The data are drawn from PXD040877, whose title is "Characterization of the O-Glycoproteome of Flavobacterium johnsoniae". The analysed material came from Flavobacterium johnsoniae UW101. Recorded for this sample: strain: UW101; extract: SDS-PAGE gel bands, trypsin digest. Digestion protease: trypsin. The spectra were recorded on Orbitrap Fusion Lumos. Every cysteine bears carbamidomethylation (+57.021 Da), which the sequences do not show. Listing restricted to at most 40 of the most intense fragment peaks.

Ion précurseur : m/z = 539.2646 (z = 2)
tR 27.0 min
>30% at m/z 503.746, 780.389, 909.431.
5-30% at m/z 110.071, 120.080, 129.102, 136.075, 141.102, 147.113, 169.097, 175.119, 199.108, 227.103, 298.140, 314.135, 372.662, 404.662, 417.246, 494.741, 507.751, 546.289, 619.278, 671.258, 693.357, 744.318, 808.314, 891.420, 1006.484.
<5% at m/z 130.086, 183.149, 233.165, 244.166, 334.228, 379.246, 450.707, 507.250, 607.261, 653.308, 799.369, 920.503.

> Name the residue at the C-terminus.
That is arginine (R).

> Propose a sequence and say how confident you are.
APESFEIER, probability 0.99

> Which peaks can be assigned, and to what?
175.119 (y1), 417.246 (y3), 546.289 (y4), 693.357 (y5), 780.389 (y6), 909.431 (y7), 1006.484 (y8), 503.746 (y8(2+)), 169.097 (b2), 298.140 (b3), 891.420 (y7-H2O), 494.741 (y8-H2O(2+)), 141.102 (a2), 199.108 (internal PE-CO), 227.103 (internal PE), 314.135 (internal PES), 120.080 (immonium F)

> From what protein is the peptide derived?
Malate dehydrogenase (Oxaloacetate-decarboxylating) (NADP(+))., Phosphate acetyltransferase (Fjoh_1651, A5FJD9), residues 141 to 149.

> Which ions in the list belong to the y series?
y1, y3, y4, y5, y6, y7 and y8.

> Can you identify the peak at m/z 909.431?
m/z 909.431 is y7: the last 7 residues (ESFEIER), charge 1+.